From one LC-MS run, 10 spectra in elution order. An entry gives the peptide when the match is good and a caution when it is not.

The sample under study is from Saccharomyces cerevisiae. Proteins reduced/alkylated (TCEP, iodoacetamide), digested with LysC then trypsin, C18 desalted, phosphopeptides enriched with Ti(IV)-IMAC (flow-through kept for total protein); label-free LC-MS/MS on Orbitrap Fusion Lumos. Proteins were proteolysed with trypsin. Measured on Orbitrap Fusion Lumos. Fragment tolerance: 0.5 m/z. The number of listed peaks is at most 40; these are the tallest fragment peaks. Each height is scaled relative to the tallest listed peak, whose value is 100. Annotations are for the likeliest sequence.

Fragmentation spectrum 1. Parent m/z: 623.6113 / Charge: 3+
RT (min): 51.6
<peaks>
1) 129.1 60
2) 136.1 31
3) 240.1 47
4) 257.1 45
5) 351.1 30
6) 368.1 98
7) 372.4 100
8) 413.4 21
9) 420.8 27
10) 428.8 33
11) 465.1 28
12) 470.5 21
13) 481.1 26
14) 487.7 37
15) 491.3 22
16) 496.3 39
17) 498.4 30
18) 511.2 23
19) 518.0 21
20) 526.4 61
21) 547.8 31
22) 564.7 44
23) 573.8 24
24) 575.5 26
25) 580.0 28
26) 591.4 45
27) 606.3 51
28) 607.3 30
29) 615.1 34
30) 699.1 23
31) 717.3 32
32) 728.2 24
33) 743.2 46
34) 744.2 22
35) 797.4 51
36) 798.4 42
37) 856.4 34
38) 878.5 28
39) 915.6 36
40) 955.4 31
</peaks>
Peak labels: 491.3 = y4 | 606.3 = y5 +D | 743.2 = y6 +H | 372.4 = y6++ | 856.4 = y7 +I | 428.8 = y7++ | 955.4 = y8 +V | 511.2 = y14+++ | 728.2 = b6 | 240.1 = b2-H3PO4 | 717.3 = b7-H3PO4 | 129.1 = a1 or y1-H2O | 591.4 = parent-H3PO4+++ | 744.2 = y6 isotope
Potential peptides: {"RT[Phospho]SSTDSVVIHDDNDK": "good"}
Theoretical neutral mass: 1867.7949 Da | Matched intensity: 38% | Source protein: Protein STU1 (STU1, P38198) | Taxon: Saccharomyces cerevisiae

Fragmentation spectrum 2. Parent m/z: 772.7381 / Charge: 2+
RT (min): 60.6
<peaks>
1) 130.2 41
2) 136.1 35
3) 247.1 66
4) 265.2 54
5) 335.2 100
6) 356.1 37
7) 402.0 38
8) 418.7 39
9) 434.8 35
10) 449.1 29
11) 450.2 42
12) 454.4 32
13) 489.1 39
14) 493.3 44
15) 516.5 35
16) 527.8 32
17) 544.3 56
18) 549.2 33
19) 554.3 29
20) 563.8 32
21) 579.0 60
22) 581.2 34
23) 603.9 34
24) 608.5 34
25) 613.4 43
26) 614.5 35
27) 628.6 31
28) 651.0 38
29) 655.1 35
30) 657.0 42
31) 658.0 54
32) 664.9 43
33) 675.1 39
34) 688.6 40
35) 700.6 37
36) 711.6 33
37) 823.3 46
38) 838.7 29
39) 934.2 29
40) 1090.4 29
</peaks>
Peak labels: 335.2 = y2 +C[Carbamidomethyl]R | 450.2 = y3 +D | 579.0 = y4 +E | 823.3 = y6 +DE | 265.2 = a2 | 136.1 = immonium Y
Potential peptides: {"EYDS[Phospho]M[Oxidation]DEEDC[Carbamidomethyl]R": "fair", "EY[Phospho]DSM[Oxidation]DEEDC[Carbamidomethyl]R": "speculative"}
The site of the modification is ambiguous.
Source protein: Chromo domain-containing protein 1 (CHD1, P32657) | Taxon: Saccharomyces cerevisiae

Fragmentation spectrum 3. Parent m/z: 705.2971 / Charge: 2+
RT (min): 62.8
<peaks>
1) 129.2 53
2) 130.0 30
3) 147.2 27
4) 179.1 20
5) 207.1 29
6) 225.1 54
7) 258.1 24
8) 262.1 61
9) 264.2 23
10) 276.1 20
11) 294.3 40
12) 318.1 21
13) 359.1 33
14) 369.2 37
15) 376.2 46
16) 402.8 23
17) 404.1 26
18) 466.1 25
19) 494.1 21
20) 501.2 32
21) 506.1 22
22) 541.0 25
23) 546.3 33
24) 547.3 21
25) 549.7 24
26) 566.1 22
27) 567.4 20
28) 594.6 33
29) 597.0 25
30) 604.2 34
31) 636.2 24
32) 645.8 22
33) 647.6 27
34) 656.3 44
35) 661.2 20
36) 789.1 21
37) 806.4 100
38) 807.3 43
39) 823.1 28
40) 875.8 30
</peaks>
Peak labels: 147.2 = y1 +K | 262.1 = y2 +D | 376.2 = y3 +N | 546.3 = y5 +GI | 806.4 = y7 +PY | 225.1 = b2 +HS | 604.2 = b5 +S[Phospho]PD | 129.2 = y1-H2O | 207.1 = b2-H2O | 294.3 = b3-H3PO4 | 656.3 = parent-H3PO4++ | 807.3 = y7 isotope
Potential peptides: {"HSS[Phospho]PDPYGINDK": "good"}
Theoretical neutral mass: 1408.5660 Da | Matched intensity: 45% | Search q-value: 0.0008 | Source protein: U3 small nucleolar RNA-associated protein MPP10 (MPP10, P47083) | Taxon: Saccharomyces cerevisiae

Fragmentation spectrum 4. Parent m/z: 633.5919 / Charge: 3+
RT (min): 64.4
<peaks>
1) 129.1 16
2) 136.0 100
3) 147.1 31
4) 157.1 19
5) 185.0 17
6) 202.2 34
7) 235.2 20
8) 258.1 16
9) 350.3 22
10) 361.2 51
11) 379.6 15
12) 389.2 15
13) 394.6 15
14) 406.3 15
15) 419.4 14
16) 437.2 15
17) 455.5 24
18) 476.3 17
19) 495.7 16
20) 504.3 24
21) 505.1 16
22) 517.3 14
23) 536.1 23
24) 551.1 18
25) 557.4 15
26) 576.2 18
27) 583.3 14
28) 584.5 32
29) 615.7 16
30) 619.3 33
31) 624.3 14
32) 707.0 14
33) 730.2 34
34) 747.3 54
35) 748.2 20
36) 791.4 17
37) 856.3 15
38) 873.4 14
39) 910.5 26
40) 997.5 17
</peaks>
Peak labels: 147.1 = y1 +K | 389.2 = y3 +LE | 504.3 = y4 +D | 619.3 = y5 +D | 747.3 = y6 +Q | 910.5 = y7 +Y | 997.5 = y8 +S | 202.2 = b2 +SN | 551.1 = b5 +PHD | 129.1 = y1-H2O | 258.1 = y2-H2O | 185.0 = b2-NH3 | 707.0 = b13-H3PO4++ | 136.0 = immonium Y | 748.2 = y6 isotope
Potential peptides: {"SNPHDSS[Phospho]PSYQDDLEK": "fair", "SNPHDS[Phospho]SPSYQDDLEK": "speculative"}
The site of the modification is ambiguous.
Source protein: Epsin-2 (ENT2, Q05785) | Taxon: Saccharomyces cerevisiae

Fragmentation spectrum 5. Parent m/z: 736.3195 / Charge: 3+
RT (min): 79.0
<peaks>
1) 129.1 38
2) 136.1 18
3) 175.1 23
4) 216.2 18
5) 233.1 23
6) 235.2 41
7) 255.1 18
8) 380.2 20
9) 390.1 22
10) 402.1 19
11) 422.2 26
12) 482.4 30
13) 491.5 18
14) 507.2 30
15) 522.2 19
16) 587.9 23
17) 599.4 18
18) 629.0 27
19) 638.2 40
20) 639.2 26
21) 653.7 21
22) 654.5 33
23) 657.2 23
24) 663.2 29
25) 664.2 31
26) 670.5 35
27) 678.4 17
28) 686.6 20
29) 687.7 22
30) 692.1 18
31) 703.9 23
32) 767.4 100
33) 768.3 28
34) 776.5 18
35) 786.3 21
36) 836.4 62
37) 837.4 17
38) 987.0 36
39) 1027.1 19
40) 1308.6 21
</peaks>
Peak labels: 175.1 = y1 +R | 507.2 = y4 +NMS | 670.5 = y5 +Y | 767.4 = y6 +P | 654.5 = y11++ | 776.5 = y13++ +FP | 987.0 = y16++ +YEE | 235.2 = b2 +HP | 402.1 = b6++ | 678.4 = b17+++ | 836.4 = y7-H3PO4 | 380.2 = b3-H2O | 638.2 = b5-H2O | 703.9 = parent-H3PO4+++ | 136.1 = immonium Y | 768.3 = y6 isotope | 837.4 = y7-H3PO4 isotope
Potential peptides: {"HPYEEFPTGSKS[Phospho]PYNMSR": "good", "HPYEEFPTGS[Phospho]KSPYNMSR": "speculative"}
The site of the modification is ambiguous.
Theoretical neutral mass: 2205.9191 Da | Matched intensity: 51% | Source protein: RNA-binding protein VTS1 (VTS1, Q08831) | Taxon: Saccharomyces cerevisiae

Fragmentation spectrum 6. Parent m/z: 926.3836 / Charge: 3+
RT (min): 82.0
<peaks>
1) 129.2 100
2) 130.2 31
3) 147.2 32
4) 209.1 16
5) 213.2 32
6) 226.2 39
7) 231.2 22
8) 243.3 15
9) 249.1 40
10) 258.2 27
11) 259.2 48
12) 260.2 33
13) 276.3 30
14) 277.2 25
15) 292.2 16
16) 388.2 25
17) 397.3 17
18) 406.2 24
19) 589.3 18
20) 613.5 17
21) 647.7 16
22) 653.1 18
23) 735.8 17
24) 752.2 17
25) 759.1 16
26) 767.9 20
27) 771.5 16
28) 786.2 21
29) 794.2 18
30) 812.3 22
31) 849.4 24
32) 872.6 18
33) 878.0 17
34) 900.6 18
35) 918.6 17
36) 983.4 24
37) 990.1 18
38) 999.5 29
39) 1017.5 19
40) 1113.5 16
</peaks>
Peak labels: 147.2 = y1 +K | 276.3 = y2 +E | 983.4 = y16++ | 406.2 = b3 +EFE | 812.3 = b6 +YKD | 767.9 = b12++ | 129.2 = y1-H2O | 258.2 = y2-H2O | 589.3 = y5-H3PO4 | 1017.5 = y9-H3PO4 | 388.2 = b3-H2O | 872.6 = b14-H2O++ | 249.1 = a2 | 259.2 = b2-H2O or y2-NH3 | 613.5 = y15+++ or y10-H2O++
Potential peptides: {"EFEYKDQDQSS[Phospho]PKVEVTS[Phospho]EDEK": "tentative", "EFEYKDQDQSS[Phospho]PKVEVT[Phospho]SEDEK": "speculative", "EFEYKDQDQS[Phospho]SPKVEVTS[Phospho]EDEK": "speculative"}
The site of the modification is ambiguous.
Source protein: 3-isopropylmalate dehydratase (LEU1, P07264) | Taxon: Saccharomyces cerevisiae

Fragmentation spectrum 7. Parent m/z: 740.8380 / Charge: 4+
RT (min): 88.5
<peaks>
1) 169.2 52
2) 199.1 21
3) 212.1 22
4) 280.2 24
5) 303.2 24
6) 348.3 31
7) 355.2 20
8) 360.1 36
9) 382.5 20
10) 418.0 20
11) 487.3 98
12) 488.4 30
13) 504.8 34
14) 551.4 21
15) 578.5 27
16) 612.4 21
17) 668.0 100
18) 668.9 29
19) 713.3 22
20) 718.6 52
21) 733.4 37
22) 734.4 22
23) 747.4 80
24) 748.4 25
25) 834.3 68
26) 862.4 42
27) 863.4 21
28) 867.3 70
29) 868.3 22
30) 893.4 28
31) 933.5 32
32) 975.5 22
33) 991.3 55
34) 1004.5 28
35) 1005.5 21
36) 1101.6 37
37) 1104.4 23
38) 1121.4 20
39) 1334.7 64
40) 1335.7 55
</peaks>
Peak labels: 303.2 = y2 +RK | 418.0 = y3 +D | 733.4 = y6 +SNN | 862.4 = y7 +E | 975.5 = y8 +I | 1334.7 = y11 +PFD | 668.0 = y11++ | 718.6 = y12++ +T | 867.3 = y15++ +PSL | 578.5 = y15+++ | 612.4 = b6-H3PO4 | 713.3 = b7-H3PO4 | 734.4 = y6 isotope | 863.4 = y7 isotope | 1335.7 = y11 isotope
Potential peptides: {"NRANS[Phospho]STSSENPSLTPFDIESNNDRK": "speculative", "NRANSS[Phospho]TSSENPSLTPFDIESNNDRK": "speculative", "NRANSSTSS[Phospho]ENPSLTPFDIESNNDRK": "speculative", "NRANSSTS[Phospho]SENPSLTPFDIESNNDRK": "speculative"}
The site of the modification is ambiguous.

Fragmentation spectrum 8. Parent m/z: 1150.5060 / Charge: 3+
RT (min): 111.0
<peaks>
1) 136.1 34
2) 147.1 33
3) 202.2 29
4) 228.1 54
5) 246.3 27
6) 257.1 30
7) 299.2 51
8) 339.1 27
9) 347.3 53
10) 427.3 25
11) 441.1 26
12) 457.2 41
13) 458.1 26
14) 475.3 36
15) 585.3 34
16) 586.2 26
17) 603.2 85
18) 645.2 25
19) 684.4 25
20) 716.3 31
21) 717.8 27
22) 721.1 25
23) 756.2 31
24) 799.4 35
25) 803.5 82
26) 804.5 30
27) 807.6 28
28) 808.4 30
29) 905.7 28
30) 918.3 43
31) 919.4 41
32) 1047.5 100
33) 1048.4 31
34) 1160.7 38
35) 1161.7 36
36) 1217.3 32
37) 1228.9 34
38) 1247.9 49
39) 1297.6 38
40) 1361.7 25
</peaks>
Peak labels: 147.1 = y1 +K | 246.3 = y2 +V | 347.3 = y3 +T | 475.3 = y4 +Q | 603.2 = y5 +Q | 716.3 = y6 +I | 803.5 = y7 +S | 918.3 = y8 +D | 1047.5 = y9 +E | 1160.7 = y10 +L | 1361.7 = y12 +NS | 228.1 = b2 +IN | 136.1 = immonium Y | 804.5 = y7 isotope | 1048.4 = y9 isotope
Potential peptides: {"INNSGSNNNDNSNYTQS[Phospho]PSNSLEDSIQQTVK": "tentative", "INNSGS[Phospho]NNNDNSNYTQSPSNSLEDSIQQTVK": "speculative", "INNS[Phospho]GSNNNDNSNYTQSPSNSLEDSIQQTVK": "speculative", "INNSGSNNNDNSNYTQSPS[Phospho]NSLEDSIQQTVK": "speculative"}
The site of the modification is ambiguous.
Source protein: Transcription factor RLM1 (RLM1, Q12224) | Taxon: Saccharomyces cerevisiae

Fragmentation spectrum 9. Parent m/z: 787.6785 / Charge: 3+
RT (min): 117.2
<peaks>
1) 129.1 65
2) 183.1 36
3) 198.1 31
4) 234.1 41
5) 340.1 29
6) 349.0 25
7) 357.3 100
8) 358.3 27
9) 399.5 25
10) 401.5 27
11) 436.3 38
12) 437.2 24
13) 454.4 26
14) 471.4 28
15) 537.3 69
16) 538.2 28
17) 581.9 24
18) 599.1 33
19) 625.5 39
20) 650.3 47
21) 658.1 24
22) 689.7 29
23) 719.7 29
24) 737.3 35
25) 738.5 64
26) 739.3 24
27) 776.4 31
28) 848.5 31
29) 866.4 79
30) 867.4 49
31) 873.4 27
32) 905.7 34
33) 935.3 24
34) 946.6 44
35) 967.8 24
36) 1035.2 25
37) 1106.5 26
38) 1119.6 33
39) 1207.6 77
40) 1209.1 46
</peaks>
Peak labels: 234.1 = y2 +SK | 349.0 = y3 +D | 436.3 = y4 +S | 537.3 = y5 +T | 650.3 = y6 +I | 737.3 = y7 +S | 866.4 = y8 +E | 129.1 = y1-H2O | 689.7 = b12-H2O++ | 538.2 = y5 isotope | 867.4 = y8 isotope
Potential peptides: {"QINENTS[Phospho]DLEDGVESITSDSK": "tentative", "QINENT[Phospho]SDLEDGVESITSDSK": "tentative"}
The site of the modification is ambiguous.
Source protein: Leu/Val/Ile amino-acid permease (BAP2, P38084) | Taxon: Saccharomyces cerevisiae

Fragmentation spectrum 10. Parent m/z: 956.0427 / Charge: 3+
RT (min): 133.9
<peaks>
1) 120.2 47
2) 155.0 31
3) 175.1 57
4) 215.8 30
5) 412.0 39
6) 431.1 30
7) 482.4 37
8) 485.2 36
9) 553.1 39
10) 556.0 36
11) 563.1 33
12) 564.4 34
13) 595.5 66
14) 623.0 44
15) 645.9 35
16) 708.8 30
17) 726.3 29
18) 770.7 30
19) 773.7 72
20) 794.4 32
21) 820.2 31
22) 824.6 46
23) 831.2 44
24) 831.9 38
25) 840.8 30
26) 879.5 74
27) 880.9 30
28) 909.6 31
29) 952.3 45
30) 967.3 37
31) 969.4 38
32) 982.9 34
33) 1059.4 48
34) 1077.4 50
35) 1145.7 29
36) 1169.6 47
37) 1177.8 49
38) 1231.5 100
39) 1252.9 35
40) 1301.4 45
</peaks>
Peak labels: 175.1 = y1 +R | 969.4 = b8 | 485.2 = b8++ | 1231.5 = b10 +DF | 1059.4 = y9-H3PO4 | 880.9 = y22-H3PO4+++ | 1177.8 = y19++ or b19++ | 120.2 = immonium F
Potential peptides: {"QDS[Phospho]TSKLEDFFSEDEEEEES[Phospho]GLR": "speculative", "QDSTS[Phospho]KLEDFFSEDEEEEES[Phospho]GLR": "speculative", "QDST[Phospho]SKLEDFFSEDEEEEES[Phospho]GLR": "speculative", "QDS[Phospho]TSKLEDFFS[Phospho]EDEEEEESGLR": "speculative"}
The site of the modification is ambiguous.